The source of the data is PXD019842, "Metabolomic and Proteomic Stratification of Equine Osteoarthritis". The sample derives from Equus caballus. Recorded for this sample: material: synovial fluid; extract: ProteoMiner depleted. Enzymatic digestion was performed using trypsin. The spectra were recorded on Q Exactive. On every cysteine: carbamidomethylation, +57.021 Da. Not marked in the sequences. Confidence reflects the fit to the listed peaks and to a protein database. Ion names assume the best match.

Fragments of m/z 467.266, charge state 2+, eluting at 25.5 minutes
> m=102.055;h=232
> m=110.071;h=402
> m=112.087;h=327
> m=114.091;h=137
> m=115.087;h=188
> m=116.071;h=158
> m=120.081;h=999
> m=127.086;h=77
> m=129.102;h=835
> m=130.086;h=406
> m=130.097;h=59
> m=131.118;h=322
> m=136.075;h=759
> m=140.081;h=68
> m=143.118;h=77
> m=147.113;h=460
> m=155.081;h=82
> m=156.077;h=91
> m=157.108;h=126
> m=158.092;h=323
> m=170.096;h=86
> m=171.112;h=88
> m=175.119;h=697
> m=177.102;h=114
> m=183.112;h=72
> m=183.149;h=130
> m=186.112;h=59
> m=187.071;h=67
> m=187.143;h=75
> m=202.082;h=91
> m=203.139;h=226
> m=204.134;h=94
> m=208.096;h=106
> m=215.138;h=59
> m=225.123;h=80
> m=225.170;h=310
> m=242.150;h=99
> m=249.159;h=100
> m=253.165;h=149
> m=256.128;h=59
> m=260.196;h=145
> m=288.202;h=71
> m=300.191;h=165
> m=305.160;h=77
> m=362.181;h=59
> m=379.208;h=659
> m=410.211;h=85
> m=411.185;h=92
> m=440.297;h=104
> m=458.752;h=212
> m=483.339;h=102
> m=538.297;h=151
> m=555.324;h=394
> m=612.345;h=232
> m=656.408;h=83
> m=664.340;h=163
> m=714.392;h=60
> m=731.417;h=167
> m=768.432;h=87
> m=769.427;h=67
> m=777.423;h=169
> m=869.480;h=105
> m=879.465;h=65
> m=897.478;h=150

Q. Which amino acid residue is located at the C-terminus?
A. Arginine, written R.

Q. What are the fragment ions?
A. 175.12: y1; 379.21: y3; 664.34: y6; 777.42: y7; 440.30: b4; 555.32: b5; 612.35: b6; 157.11: y1-H2O; 158.09: y1-NH3; 305.16: y2-NH3; 362.18: y3-NH3; 253.17: b2-NH3; 538.30: b5-NH3; 458.75: parent-NH3++; 112.09: immonium R-NH3; 120.08: immonium F

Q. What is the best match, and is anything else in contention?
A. RLGLDGFR 0.99

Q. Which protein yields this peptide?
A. Lysozyme C, spleen isozyme (P81710), residues 14 to 21; it is shared, with other genes numbering 1.